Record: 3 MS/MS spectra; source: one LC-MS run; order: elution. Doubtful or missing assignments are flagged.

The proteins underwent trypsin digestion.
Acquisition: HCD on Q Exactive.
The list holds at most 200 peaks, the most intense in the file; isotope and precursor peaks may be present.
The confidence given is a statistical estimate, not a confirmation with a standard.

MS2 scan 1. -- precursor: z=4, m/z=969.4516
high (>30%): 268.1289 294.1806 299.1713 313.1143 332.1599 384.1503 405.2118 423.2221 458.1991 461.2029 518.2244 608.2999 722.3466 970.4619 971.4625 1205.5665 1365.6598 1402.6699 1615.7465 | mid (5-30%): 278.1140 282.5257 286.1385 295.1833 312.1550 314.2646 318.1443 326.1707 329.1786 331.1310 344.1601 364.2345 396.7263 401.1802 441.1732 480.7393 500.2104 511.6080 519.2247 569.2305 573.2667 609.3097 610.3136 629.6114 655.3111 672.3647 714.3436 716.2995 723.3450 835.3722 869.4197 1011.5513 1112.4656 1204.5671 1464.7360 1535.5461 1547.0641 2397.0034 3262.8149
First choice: QSGGAGQ[Deamidated]FGEVHLIVEPYAEGMPDPTSFTFNGQEFK via the M+2 peak
Probability: 50%
Alternative assignments: QSGGAGQFGEVHLIVEPYAEGMPDPTSFTFNGQEFK via the M+3 peak [40%]
The extra dalton could be deamidation or an isotope peak.
Peak assignments (best match): 268.1289 internal-GEV-H2O; 286.1385 internal-GEV; 294.1806 y2; 295.1833 y2+i; 313.1143 b4-NH3; 326.1707 internal-VEP; 332.1599 internal-PYA; 364.2345 internal-HLI; 384.1503 b5-NH3; 401.1802 b5; 405.2118 y3-H2O; 423.2221 y3; 441.1732 b6-NH3; 458.1991 b6; 461.2029 internal-EPYA; 518.2244 internal-PYAEG; 519.2247 internal-PYAEG+i; 569.2305 b7-H2O; 608.2999 y5; 716.2995 b8-H2O; 722.3466 y6; 723.3450 y6+i; 869.4197 y7; 1204.5671 y10; 1205.5665 y10+i; 1365.6598 b14-NH3; 1402.6699 y12; 1464.7360 b15-NH3

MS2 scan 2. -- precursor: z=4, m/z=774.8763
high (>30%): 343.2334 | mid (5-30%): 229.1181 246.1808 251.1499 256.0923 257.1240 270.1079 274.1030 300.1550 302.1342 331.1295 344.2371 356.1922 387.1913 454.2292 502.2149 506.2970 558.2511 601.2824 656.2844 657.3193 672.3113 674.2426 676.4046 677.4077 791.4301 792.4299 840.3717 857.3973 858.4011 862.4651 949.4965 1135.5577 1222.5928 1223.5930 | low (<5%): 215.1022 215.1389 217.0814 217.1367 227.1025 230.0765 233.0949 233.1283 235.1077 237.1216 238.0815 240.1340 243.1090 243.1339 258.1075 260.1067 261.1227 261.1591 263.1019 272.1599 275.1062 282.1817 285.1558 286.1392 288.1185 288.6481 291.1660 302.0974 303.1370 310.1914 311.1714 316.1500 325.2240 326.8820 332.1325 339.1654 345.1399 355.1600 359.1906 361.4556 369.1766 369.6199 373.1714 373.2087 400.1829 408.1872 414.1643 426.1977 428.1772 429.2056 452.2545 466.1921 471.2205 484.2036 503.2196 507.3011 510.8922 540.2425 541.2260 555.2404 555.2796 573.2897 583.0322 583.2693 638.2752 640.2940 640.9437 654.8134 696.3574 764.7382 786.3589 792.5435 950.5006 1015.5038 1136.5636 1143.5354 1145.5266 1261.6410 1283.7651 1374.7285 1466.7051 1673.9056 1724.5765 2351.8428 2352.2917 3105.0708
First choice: AEVSDVANAVLDGTDATMLSGESAN[Deamidated]GLYPVK via the M+1 peak
Probability: 90%
Mods: deamidation on N25; Chemical formula: C131H211N33O51S; Matched intensity: 69%
Peak assignments: 215.1022 internal-DV; 217.0814 internal-TD; 229.1181 internal-EV; 233.0949 internal-TM; 233.1283 internal-YP-CO; 246.1808 y2; 256.0923 internal-DGT-H2O; 257.1240 internal-ANA; 261.1227 internal-YP; 270.1079 internal-TDA-H2O; 272.1599 a3; 274.1030 internal-DGT; 275.1062 internal-DGT+i; 285.1558 internal-VAN; 286.1392 internal-DVA; 288.1185 internal-TDA; 300.1550 b3; 302.1342 internal-VSD; 303.1370 internal-VSD+i; 310.1914 y5²⁺; 316.1500 internal-EVS; 325.2240 y3-H2O; 343.2334 y3; 344.2371 y3+i; 345.1399 internal-GTDA; 356.1922 internal-VANA; 359.1906 a4; 369.1766 b4-H2O; 373.1714 internal-SDVA; 387.1913 b4; 400.1829 internal-DVAN; 484.2036 b5-H2O; 502.2149 b5; 503.2196 b5+i; 506.2970 y4; 507.3011 y4+i; 573.2897 a6; 583.2693 b6-H2O; 601.2824 b6; 672.3113 b7; 676.4046 y6; 677.4077 y6+i; 786.3589 b8; 791.4301 y7; 792.4299 y7+i; 840.3717 b9-NH3; 857.3973 b9; 858.4011 b9+i; 862.4651 y8; 949.4965 y9; 950.5006 y9+i; 1135.5577 y11; 1136.5636 y11+i; 1222.5928 y12; 1223.5930 y12+i; 1466.7051 y14

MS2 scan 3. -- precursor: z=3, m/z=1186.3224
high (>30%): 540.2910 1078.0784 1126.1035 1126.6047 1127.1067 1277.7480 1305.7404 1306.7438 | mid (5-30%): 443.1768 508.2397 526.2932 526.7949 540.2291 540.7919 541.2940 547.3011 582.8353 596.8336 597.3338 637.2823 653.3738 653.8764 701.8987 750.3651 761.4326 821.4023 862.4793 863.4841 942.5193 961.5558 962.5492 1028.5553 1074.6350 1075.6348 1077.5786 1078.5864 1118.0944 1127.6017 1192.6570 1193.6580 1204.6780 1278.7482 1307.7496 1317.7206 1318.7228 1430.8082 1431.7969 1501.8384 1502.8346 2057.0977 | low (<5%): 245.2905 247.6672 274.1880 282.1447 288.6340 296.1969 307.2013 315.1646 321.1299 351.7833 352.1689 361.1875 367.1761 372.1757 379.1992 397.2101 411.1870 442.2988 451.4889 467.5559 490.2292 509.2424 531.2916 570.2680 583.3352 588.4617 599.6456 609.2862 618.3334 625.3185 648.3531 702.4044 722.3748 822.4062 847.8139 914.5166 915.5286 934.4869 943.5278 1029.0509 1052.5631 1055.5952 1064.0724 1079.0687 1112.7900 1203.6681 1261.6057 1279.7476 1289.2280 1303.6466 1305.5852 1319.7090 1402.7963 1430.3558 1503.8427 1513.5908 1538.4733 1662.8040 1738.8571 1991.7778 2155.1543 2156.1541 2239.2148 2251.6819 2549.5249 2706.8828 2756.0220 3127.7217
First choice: VNTFRPQVHLLPPPSEELALNELVTLTC[Carbamidomethyl]LVR via the M+1 peak
Probability: 99%
Mods: carbamidomethylation on C28; Chemical formula: C160H263N43O46S; Matched intensity: 79%
Peak assignments: 274.1880 y2; 282.1447 internal-PPS; 315.1646 b3; 372.1757 internal-EEL; 379.1992 internal-PPPS; 411.1870 internal-PPSE; 443.1768 internal-PSEE; 508.2397 internal-PPPSE; 509.2424 internal-PPPSE+i; 531.2916 b9-H2O²⁺; 540.2291 internal-PPSEE; 540.2910 b9²⁺; 540.7919 b9²⁺+i; 541.2940 b9²⁺+2i; 547.3011 y4; 596.8336 b10²⁺; 597.3338 b10²⁺+i; 618.3334 b5; 637.2823 internal-PPPSEE; 648.3531 y5; 653.3738 b11²⁺; 653.8764 b11²⁺+i; 701.8987 b12²⁺; 702.4044 b12²⁺+i; 761.4326 y6; 862.4793 y7; 863.4841 y7+i; 914.5166 a8; 942.5193 b8; 943.5278 b8+i; 961.5558 y8; 1074.6350 y9; 1075.6348 y9+i; 1077.5786 y19²⁺; 1078.0784 y19²⁺+i; 1078.5864 y19²⁺+2i; 1126.1035 y20²⁺; 1126.6047 y20²⁺+i; 1127.1067 y20²⁺+2i; 1127.6017 y20²⁺+3i; 1192.6570 b10; 1193.6580 b10+i; 1203.6681 y10; 1204.6780 y10+i; 1277.7480 a11; 1278.7482 a11+i; 1279.7476 a11+2i; 1305.7404 b11; 1306.7438 b11+i; 1307.7496 b11+2i; 1317.7206 y11; 1318.7228 y11+i; 1402.7963 b12; 1430.8082 y12; 1501.8384 y13; 1502.8346 y13+i; 1503.8427 y13+2i; 2057.0977 y18; 2239.2148 b20